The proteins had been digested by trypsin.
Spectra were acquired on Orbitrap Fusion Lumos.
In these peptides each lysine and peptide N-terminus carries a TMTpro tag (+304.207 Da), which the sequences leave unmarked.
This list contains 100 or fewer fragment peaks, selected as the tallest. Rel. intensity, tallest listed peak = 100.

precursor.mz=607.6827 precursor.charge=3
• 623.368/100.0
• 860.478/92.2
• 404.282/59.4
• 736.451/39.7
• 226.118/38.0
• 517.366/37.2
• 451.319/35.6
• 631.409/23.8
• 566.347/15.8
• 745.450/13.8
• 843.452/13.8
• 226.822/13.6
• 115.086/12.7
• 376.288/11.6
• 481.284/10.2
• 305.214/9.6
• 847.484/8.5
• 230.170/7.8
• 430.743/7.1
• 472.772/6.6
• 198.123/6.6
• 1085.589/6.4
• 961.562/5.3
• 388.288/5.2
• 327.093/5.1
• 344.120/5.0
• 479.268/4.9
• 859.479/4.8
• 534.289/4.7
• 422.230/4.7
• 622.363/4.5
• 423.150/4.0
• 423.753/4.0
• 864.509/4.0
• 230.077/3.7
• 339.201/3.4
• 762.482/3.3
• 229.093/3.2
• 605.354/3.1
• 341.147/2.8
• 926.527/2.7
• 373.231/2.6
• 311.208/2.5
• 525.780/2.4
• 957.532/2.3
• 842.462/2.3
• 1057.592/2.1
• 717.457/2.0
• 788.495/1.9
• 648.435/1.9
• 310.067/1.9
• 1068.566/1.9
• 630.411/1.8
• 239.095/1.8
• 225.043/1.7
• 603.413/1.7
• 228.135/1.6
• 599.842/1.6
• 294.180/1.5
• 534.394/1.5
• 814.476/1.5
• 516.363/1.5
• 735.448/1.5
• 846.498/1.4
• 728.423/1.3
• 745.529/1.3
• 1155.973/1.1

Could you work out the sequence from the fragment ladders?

Precursor m/z 607.6827, charge 3+, neutral mass 1820.026 Da.

y ladder, read from the C-terminal end, beginning with water plus a proton (19.018):
y1 451.319: +432.301 = K(+304.21)
y2 566.347: +115.028 = D
y3 623.368: +57.021 = G
y4 736.451: +113.083 = L/I
y5 864.509: +128.058 = Q
y6 961.562: +97.053 = P
Final y -> MH+: 859.47 = a gap, not read here

b ladder from the N-terminus, baseline proton = 1.007:
b1 404.282: +403.275 = V with the terminal +304.21
b2 517.366: +113.084 = L/I
b3 631.409: +114.043 = N
b4 745.450: +114.041 = N
b5 860.478: +115.028 = D
b6 957.532: +97.054 = P
b7 1085.589: +128.057 = Q

VINNDPQIGDK, calculated mass 1820.029 Da, is the peptide that was matched. The ladders do not distinguish L from I.

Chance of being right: 0.99
Matched peaks:
| m/z | ion |
|---|---|
| 623.368 | y_3+ |
| 860.478 | b_5+ |
| 404.282 | b_1+ |
| 736.451 | y_4+ |
| 226.118 | internal-PQ |
| 517.366 | b_2+ |
| 451.319 | y_1+ |
| 631.409 | b_3+ |
| 566.347 | y_2+ |
| 745.450 | b_4+ |
| 843.452 | b_5-NH3+ |
| 376.288 | a_1+ |
| 481.284 | y_6++ |
| 305.214 | intact tag |
| 847.484 | y_5-NH3+ |
| 472.772 | y_6-NH3++ |
| 198.123 | internal-PQ-CO |
| 1085.589 | b_7+ |
| 961.562 | y_6+ |
| 344.120 | internal-NND |
| 423.753 | y_5-H2O++ |
| 864.509 | y_5+ |
| 230.077 | internal-ND |
| 339.201 | internal-PQI |
| 229.093 | internal-NN |
| 605.354 | y_3-H2O+ |
| 341.147 | internal-DPQ |
| 957.532 | b_6+ |
| 842.462 | b_5-H2O+ |
| 1057.592 | a_7+ |
| 717.457 | a_4+ |
| 1068.566 | b_7-NH3+ |
| 603.413 | a_3+ |
| 228.135 | internal-IN |
| 846.498 | y_5-H2O+ |
| 728.423 | b_4-NH3+ |